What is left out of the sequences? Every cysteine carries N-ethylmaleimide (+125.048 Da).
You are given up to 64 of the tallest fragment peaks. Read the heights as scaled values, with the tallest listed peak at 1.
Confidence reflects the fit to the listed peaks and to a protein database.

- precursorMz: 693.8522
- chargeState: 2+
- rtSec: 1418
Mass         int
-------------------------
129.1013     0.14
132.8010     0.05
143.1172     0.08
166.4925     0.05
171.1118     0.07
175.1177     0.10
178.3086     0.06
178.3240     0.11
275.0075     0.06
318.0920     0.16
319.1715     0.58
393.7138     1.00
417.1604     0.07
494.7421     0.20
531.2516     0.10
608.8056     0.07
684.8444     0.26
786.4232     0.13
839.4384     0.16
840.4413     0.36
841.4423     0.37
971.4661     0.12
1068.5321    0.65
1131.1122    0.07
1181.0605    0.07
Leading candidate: AVVESDVRPDGSR (0.98)
Modifications: none; Formula: C56H95N19O22; Error: -0.0 ppm; Backbone bonds with an ion: 6 of 12; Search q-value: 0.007; Measured neutral mass: 1385.690 Da; Stretches of unproven order: A1-V2, V3-E4, S5-D6, V7-R8, P9-D10, G11-S12
Annotation: y(1) 175.1177 | y(3) 319.1715 | y(5) 531.2516 | y(7) 786.4232 | y(7) 2+ 393.7138 | y(9) 2+ 494.7421 | y(11) 2+ 608.8056 | b(2) 171.1118 | b(10) 1068.5321 | a(2) 143.1172 | prec-H2O 2+ 684.8444

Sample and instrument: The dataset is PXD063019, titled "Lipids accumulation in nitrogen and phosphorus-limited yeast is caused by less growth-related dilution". Species listed for the study: Yarrowia lipolytica and Rhodotorula toruloides. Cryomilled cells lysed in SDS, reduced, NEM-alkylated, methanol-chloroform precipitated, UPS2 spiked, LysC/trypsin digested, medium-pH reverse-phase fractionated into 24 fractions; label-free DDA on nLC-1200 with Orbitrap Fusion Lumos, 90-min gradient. Experimental condition: strain: IFO0880; material: cells; method: label-free data-dependent acquisition, Orbitrap Fusion Lumos. Proteolysis: trypsin. For these spectra the fragmentation method was HCD.